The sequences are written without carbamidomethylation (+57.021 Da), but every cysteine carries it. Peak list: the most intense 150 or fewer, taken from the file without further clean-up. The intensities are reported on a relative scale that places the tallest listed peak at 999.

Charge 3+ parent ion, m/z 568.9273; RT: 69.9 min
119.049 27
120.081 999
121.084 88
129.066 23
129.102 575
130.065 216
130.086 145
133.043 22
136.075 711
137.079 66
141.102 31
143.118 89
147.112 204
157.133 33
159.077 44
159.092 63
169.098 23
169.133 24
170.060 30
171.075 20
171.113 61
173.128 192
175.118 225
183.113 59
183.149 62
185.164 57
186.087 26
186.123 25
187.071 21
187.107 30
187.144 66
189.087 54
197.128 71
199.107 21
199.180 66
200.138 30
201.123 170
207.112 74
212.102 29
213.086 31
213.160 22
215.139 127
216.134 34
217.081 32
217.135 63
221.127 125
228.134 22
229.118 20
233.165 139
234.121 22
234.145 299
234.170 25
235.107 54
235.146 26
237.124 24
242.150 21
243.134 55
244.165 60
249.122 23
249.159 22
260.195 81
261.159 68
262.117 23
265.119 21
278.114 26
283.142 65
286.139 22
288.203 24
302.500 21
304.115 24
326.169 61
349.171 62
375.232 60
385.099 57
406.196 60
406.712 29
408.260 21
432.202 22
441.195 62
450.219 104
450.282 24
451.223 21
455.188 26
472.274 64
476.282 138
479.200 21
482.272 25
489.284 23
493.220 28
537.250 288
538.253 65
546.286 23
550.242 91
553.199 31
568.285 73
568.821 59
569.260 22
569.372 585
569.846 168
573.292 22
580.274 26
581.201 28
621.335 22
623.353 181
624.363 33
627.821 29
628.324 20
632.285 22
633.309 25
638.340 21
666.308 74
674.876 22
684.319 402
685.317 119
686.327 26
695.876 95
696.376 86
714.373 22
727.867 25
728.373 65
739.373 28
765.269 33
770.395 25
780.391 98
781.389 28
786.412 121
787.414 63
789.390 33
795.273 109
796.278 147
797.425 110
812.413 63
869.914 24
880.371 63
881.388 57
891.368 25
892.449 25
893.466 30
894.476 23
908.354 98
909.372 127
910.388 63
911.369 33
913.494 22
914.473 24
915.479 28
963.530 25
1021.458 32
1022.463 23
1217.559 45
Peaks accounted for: imm F at 120.08, imm F 13C at 121.08, y1-H2O at 129.10, y1-NH3 at 130.09, y1 at 147.11, a2 at 173.13, b2-H2O at 183.11, b2 at 201.12, y2-H2O at 216.13, y2 at 234.15, y2 13C at 235.15, int(AGI) at 242.15, int(STD) at 304.12, y3 at 349.17, y4 at 450.22, y4 13C at 451.22, y5 at 537.25, y5 13C at 538.25, y6-H2O at 666.31, y6 at 684.32, y6 13C at 685.32, y8-NH3 at 893.47, y8-NH3 13C at 894.48, b10 at 1021.46, b10 13C at 1022.46
Sequence: ISQAVDAGIIFSTDSK with an iron(III) ion in place of three protons (+52.911 Da) (unlocalised) - probable
Species: Nasonia vitripennis; Neutral mass: 1703.760 Da

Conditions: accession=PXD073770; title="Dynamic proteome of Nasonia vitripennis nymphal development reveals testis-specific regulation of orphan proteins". The sample comes from Nasonia vitripennis. For digestion, trypsin was used. Source instrument: Q Exactive HF.